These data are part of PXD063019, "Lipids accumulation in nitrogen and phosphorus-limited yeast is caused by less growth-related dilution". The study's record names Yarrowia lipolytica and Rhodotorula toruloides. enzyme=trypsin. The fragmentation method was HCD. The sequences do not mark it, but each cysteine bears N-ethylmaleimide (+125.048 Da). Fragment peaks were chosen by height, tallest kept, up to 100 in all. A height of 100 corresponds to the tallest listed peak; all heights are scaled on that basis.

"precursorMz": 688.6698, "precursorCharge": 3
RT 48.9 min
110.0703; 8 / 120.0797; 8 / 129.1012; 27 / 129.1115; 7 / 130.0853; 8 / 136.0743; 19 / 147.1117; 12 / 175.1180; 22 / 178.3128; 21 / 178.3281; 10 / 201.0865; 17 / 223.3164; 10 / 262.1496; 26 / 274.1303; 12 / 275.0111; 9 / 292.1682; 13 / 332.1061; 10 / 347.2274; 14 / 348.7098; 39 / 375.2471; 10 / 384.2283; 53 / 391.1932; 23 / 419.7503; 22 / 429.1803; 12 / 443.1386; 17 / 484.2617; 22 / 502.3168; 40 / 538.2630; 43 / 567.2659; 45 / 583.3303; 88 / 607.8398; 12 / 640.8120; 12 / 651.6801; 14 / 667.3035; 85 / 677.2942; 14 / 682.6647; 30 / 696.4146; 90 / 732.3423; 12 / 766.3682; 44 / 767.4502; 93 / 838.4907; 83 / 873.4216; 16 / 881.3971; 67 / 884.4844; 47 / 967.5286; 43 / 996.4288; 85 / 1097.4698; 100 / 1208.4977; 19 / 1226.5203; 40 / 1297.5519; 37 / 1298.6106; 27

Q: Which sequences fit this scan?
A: RQQAVLAAETDDVEFESR - 99%

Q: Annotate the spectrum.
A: {"imm. F": 120.0797, "a1": 129.1115, "y1": 175.1180, "internal AE": 201.0865, "y2": 262.1496, "b5^2": 292.1682, "internal TDD": 332.1061, "b6^2": 348.7098, "b7^2": 384.2283, "y3": 391.1932, "b8^2": 419.7503, "b4": 484.2617, "y4": 538.2630, "b5": 583.3303, "b12-H2O^2": 640.8120, "y5": 667.3035, "p-H2O^3": 682.6647, "b6": 696.4146, "y13-H2O^2": 732.3423, "y6": 766.3682, "b7": 767.4502, "b8": 838.4907, "y7": 881.3971, "b9": 967.5286, "y8": 996.4288, "y9": 1097.4698, "y10-H2O": 1208.4977, "y10": 1226.5203, "y11": 1297.5519}

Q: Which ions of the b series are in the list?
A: b4, b5, b6, b7, b8 and b9.